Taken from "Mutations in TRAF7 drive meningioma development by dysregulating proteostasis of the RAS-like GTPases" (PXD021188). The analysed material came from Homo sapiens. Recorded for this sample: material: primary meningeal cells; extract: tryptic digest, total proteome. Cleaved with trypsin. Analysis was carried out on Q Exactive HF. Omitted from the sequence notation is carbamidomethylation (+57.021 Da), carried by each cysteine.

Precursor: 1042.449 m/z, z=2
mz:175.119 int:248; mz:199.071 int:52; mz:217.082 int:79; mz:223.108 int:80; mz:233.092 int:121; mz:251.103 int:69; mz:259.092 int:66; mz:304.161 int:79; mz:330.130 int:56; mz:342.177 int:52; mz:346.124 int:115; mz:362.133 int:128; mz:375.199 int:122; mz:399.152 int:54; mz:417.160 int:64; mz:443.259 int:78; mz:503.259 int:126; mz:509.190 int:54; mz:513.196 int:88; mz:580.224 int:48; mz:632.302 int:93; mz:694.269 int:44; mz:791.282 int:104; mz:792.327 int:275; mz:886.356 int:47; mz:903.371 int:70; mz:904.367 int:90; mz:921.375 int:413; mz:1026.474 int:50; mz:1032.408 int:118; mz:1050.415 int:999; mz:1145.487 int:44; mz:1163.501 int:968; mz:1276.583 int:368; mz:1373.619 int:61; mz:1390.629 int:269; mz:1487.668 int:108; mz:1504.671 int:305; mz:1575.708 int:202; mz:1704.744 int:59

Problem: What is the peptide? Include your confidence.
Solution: YSEEANNLIEECEQAER
Probability: 99%
Could also be: none in contention

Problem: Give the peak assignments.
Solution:
- 175.119: y_1
- 199.071: internal SE-H2O
- 217.082: internal SE
- 223.108: a_2
- 233.092: b_2-H2O
- 251.103: b_2
- 259.092: internal EE
- 304.161: y_2
- 330.130: internal EEA
- 342.177: internal NNL
- 346.124: internal SEE
- 362.133: b_3-H2O
- 375.199: y_3
- 417.160: internal SEEA
- 503.259: y_4
- 509.190: b_4
- 580.224: b_5
- 632.302: y_5
- 694.269: b_6
- 791.282: b_7-NH3
- 792.327: y_6
- 904.367: b_8-NH3
- 921.375: y_7
- 1032.408: y_8-H2O
- 1050.415: y_8
- 1145.487: y_9-H2O
- 1276.583: y_10
- 1390.629: y_11
- 1504.671: y_12
- 1575.708: y_13
- 1704.744: y_14

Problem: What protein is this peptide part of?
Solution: ERO1-like protein alpha (ERO1A, Q96HE7), residues 120 to 136.